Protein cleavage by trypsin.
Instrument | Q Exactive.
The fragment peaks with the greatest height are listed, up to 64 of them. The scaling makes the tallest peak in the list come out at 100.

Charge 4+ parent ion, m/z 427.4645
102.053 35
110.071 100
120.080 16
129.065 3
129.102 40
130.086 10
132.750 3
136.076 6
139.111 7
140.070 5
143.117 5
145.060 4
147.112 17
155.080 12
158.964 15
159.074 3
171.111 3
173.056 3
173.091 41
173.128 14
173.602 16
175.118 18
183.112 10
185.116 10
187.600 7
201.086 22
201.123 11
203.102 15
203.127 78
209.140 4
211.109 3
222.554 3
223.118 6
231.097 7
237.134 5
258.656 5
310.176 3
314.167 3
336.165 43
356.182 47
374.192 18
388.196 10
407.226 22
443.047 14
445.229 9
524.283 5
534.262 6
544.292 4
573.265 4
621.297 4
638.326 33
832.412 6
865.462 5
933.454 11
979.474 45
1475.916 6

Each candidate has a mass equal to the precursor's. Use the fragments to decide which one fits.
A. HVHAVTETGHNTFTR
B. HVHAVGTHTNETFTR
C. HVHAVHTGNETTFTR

Option A: HVHAVTETGHNTFTR.

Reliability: confident, 99%
Identified fragments: y1 +R (175.118); y4 +TFT (524.283); y5 +N (638.326); y6^2+ +H (388.196); y7 +G (832.412); y8 +T (933.454); b2 +HV (237.134); b3 +H (374.192); b3^2+ (187.600); b4 +A (445.229); b4^2+ (223.118); b5 +V (544.292); y5-NH3 (621.297); y10-H2O^2+ (573.265); b3-H2O (356.182); b6-H2O^2+ (314.167); a2 (209.140); imm. E (102.053); imm. H (110.071); imm. F (120.080)